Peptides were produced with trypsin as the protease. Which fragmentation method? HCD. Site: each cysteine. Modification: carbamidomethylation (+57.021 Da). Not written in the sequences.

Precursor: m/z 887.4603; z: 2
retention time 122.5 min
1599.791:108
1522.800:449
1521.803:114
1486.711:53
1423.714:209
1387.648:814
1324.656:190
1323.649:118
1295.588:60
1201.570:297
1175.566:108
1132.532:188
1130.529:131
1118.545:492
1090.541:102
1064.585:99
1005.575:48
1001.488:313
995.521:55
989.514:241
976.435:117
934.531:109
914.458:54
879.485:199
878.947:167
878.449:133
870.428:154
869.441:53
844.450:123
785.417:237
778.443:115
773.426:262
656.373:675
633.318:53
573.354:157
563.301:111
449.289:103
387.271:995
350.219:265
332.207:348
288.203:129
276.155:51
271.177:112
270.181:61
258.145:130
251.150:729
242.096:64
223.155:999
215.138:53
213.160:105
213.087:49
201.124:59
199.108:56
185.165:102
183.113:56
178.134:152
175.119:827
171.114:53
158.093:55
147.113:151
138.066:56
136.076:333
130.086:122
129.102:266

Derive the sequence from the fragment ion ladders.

The precursor ion at m/z 887.4603 carries charge 2+, so its neutral mass is 1772.906 Da.

y series, C-terminal residue first, counted from water plus a proton (19.018):
y1 175.119: +156.101 = R
y2 288.203: +113.084 = L/I
y3 387.271: +99.068 = V
y? 656.373: +269.102 = a stretch of undetermined residues
y? 785.417: +129.044 = E
y? 914.458: +129.041 = E
y? 1001.488: +87.030 = S
y? 1130.529: +129.041 = E
y? 1201.570: +71.041 = A
MH+ exceeds the last y ion by 572.34, corresponding to a stretch of undetermined residues

Stepping through the b ions from the N-terminus, beginning from a proton (1.007):
b2 171.114: +170.107 = a gap that fits A + V, or G + L/I (order open)
b3 270.181: +99.067 = V
b5 573.354: +303.173 = a gap that fits F + R (order open)
b7 773.426: +200.072 = a gap that fits A + E (order open)
b9 989.514: +216.088 = a gap that fits D + T, or E + S (order open)
b10 1118.545: +129.031 = E
b11 1175.566: +57.021 = G
b13 1387.648: +212.082 = a gap that fits D + P (order open)
b14 1486.711: +99.063 = V
b15 1599.791: +113.080 = L/I
Remaining mass between the last b ion and MH+ - H2O: 156.11 = R

Result: {170.107}V{303.173}AESEEG{212.082}VLR, incomplete where a mass is shown. I and L are not distinguished.

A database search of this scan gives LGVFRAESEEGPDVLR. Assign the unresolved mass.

Gap 170.107 -> LG (170.106)
Gap 303.173 -> FR (303.170)
Gap 212.082 -> PD (212.080)
The whole peptide comes to 1772.906 Da, against 1772.906 measured.

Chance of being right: 99%
Marked peaks: 175.119 -> y1, 288.203 -> y2, 387.271 -> y3, 656.373 -> y6, 785.417 -> y7, 914.458 -> y8, 1001.488 -> y9, 1130.529 -> y10, 1201.570 -> y11, 171.114 -> b2, 270.181 -> b3, 573.354 -> b5, 773.426 -> b7, 989.514 -> b9, 1118.545 -> b10, 1175.566 -> b11, 1387.648 -> b13, 1486.711 -> b14, 1599.791 -> b15, 158.093 -> y1-NH3, 271.177 -> y2-NH3, 878.449 -> p-H2O++, 878.947 -> p-NH3++, 185.165 -> internal VL-CO, 213.087 -> internal PD, 213.160 -> internal VL